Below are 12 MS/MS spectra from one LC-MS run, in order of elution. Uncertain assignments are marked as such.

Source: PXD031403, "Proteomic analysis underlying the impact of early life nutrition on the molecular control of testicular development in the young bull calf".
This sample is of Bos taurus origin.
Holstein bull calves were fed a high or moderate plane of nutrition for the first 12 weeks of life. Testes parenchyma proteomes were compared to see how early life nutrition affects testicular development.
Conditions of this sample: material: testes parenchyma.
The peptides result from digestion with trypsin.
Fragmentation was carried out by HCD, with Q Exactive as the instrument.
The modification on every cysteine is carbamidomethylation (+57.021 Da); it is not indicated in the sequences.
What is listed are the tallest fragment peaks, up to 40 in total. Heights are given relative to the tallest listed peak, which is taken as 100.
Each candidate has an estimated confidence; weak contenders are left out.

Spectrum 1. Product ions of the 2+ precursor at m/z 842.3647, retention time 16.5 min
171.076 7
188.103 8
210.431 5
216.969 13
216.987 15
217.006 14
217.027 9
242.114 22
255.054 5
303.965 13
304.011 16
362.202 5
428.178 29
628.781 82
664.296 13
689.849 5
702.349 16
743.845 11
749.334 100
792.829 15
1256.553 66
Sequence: unidentified

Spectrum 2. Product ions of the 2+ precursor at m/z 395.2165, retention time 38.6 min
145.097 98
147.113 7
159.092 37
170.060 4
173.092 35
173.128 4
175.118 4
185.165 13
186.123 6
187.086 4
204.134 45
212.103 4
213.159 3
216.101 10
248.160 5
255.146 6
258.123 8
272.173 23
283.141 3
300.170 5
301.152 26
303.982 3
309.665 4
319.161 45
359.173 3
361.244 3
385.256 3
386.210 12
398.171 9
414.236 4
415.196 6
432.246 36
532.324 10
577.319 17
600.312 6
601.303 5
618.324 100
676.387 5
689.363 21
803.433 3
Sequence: no confident match

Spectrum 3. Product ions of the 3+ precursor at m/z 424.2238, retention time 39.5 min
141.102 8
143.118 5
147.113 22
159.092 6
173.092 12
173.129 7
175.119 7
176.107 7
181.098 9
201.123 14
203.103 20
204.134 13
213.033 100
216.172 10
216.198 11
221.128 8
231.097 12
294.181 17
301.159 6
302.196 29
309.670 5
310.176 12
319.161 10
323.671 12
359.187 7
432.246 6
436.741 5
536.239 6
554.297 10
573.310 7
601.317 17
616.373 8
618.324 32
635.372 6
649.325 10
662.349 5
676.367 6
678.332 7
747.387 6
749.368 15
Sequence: SATLCIAYLMK, about even
Matched peaks: 147.113 y1 | 554.297 y4

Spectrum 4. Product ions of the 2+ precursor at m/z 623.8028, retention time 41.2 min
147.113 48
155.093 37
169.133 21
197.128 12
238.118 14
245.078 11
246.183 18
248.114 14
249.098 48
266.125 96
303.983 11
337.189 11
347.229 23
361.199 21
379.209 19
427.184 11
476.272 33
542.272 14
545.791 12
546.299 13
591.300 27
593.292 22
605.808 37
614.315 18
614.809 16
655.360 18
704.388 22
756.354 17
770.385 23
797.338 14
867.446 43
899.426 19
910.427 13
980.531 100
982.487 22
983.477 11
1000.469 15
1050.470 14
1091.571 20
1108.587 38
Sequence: unknown
Part of the spectrum fits: HQLYIDETVK/2 at m/z 623.33, with 147.113 y1 | 246.183 y2 | 266.125 b2 | 347.229 y3 | 379.209 b3 | 476.272 y4 | 542.272 b4 | 591.300 y5 | 655.360 b5 | 770.385 b6 | 867.446 y7 | 899.426 b7 | 980.531 y8 | 1000.469 b8 | 1108.587 y9

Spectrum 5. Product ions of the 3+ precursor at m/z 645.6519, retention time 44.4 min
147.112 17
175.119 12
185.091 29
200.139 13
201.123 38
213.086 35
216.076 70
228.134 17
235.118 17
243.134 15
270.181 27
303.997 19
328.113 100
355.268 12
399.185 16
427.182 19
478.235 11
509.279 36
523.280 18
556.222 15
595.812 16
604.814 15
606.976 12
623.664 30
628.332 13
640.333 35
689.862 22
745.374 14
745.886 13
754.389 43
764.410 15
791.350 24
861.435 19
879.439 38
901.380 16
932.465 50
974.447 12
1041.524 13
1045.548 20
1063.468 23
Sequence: unidentified

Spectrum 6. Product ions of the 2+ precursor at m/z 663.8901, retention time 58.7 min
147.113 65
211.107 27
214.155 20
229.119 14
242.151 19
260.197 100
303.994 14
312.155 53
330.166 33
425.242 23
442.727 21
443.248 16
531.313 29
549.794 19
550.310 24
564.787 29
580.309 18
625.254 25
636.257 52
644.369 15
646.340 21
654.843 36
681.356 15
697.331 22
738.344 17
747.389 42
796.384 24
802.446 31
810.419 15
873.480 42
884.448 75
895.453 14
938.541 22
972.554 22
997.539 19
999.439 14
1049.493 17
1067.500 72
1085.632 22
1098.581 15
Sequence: QILVAGTPVSSVR, highly likely
Matched peaks: 644.369 y6 | 802.446 y8 | 873.480 y9 | 972.554 y10 | 1085.632 y11 | 242.151 b2 | 214.155 a2

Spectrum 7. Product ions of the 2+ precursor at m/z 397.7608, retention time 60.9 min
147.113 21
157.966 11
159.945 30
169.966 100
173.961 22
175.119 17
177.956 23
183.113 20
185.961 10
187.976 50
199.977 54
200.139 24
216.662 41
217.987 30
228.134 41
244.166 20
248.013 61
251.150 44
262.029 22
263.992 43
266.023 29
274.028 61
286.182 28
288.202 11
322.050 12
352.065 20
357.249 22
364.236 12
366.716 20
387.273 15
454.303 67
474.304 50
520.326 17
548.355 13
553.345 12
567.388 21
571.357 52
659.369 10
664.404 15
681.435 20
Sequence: LNLPPLK, highly likely
Matched peaks: 147.113 y1 | 357.249 y3 | 454.303 y4 | 567.388 y5 | 681.435 y6 | 228.134 b2 | 664.404 y6-NH3 | 200.139 a2

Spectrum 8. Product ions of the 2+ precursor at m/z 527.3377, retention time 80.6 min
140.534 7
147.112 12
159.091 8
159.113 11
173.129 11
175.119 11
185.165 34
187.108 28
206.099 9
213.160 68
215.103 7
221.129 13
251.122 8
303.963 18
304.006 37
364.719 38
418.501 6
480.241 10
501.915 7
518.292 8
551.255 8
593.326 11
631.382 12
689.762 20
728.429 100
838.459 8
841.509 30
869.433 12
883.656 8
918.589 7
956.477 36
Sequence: IVIPIETIR, highly likely
Matched peaks: 175.119 y1 | 518.292 y4 | 631.382 y5 | 728.429 y6 | 364.719 y6^2 | 841.509 y7 | 213.160 b2 | 185.165 a2

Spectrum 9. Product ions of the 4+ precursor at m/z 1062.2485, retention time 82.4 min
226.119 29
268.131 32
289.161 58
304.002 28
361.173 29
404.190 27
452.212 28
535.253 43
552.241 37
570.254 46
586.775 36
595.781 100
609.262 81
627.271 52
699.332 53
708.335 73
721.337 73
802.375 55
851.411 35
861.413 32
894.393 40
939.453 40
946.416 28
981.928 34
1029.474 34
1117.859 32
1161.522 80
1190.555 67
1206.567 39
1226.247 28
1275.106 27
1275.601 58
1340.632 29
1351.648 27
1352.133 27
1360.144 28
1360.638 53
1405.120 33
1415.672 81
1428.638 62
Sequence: not identified

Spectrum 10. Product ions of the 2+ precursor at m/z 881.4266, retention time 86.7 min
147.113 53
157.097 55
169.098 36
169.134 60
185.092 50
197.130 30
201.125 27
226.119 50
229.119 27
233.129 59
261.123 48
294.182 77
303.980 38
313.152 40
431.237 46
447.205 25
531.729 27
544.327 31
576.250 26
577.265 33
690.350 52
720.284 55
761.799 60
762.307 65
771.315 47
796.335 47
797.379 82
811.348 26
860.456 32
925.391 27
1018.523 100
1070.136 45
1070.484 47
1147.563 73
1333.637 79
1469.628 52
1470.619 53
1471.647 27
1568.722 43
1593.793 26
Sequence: unassigned

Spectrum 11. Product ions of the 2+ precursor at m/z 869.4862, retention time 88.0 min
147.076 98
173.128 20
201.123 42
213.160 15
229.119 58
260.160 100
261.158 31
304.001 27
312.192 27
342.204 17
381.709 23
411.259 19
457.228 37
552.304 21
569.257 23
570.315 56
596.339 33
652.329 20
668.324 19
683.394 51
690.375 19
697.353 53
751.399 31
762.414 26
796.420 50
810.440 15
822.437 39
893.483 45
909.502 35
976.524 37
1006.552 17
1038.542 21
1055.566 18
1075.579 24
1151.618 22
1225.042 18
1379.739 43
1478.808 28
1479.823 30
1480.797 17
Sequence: not identified

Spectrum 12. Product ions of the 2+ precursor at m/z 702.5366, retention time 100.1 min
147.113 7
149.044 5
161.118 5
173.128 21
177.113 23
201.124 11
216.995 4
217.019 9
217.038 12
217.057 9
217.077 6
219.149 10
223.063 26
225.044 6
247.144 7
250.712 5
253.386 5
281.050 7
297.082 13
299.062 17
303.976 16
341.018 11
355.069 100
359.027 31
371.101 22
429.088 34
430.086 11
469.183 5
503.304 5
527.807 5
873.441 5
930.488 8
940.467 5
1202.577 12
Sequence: unknown